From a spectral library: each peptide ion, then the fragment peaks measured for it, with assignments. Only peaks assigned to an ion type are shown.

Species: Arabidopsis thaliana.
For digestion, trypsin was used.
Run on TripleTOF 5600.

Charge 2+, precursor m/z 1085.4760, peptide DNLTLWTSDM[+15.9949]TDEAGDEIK
230.081	1	b2
343.161	2	b3
426.202	5	b4-H2O
444.207	4	b4
529.300	2	a5
539.281	6	b5-H2O
540.264	1	b5-NH3
557.295	3	b5
561.280	2	y5
632.331	1	y6
726.349	5	b6-NH3
743.372	7	b6
827.390	1	b7-NH3
844.415	4	b7
977.430	2	y9
1076.465	5	p-H2O^2
1124.465	4	y10
1326.537	9	y12
1427.584	18	y13
1613.662	17	y14
1726.755	2	y15
2169.948	100	p
ID confidence: 99%

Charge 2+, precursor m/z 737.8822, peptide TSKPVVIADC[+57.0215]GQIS
133.041	10	C(cam) immonium
219.135	15	y2
296.198	31	internal PVV
299.167	8	b3-H2O
317.178	17	b3
325.223	10	internal KPV
346.120	15	internal C[+57.0215]GQ
347.102	13	internal ADC[+57.0215]
409.284	15	internal PVVI
412.258	8	internal SKPV
424.291	15	internal KPVV
495.289	10	b5-H2O
595.338	13	b6-NH3
612.373	63	b6
628.825	36	b12^2
685.364	25	b13^2
725.458	73	b7
750.308	23	y7
796.487	27	b8
845.391	6	y8-H2O
863.386	25	y8
911.511	47	b9
962.449	8	y9
1053.538	13	b10-H2O
1071.555	14	b10
1238.613	13	b12-H2O
1256.630	100	b12
ID confidence: 99%

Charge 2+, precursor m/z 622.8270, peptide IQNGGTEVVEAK
147.111	3	y1
218.149	11	y2
225.122	10	b2-NH3
242.149	22	b2
329.178	10	y3-H2O
347.192	10	y3
446.263	12	y4
545.331	8	y5
557.282	6	y11-H2O^2
566.282	6	y11^2
614.316	6	p-NH3^2
674.364	6	y6
775.421	6	y7
832.446	9	y8
871.449	4	y9-H2O
889.472	20	y9
985.489	5	y10-H2O
986.489	10	y10-NH3
1003.509	100	y10
1027.500	4	b10
1114.537	9	y11-NH3
ID confidence: 99%